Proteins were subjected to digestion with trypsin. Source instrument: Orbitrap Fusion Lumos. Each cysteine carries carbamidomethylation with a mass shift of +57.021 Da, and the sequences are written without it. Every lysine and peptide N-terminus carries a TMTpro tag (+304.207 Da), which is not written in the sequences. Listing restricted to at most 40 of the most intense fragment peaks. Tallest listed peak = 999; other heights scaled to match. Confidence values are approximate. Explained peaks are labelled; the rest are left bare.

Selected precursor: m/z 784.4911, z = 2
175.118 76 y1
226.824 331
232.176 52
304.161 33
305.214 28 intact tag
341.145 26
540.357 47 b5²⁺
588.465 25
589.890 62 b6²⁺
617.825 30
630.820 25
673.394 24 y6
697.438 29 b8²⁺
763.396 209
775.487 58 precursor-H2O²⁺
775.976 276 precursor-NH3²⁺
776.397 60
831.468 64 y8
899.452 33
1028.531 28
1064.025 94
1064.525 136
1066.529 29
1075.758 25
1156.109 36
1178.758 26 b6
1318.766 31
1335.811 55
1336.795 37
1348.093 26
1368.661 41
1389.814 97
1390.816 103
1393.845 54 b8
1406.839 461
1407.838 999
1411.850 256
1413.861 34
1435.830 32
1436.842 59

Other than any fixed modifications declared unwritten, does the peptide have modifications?
Modifications to report: none.

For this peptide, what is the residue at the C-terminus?
R = arginine.

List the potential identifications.
KASAIVTNR
Probability correct: 98%
Other contenders: none

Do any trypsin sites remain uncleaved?
1 missed: after K1.

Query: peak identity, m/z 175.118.
The ion y1 gives the peak at m/z 175.118; it corresponds to the last residue (R), charge 1+.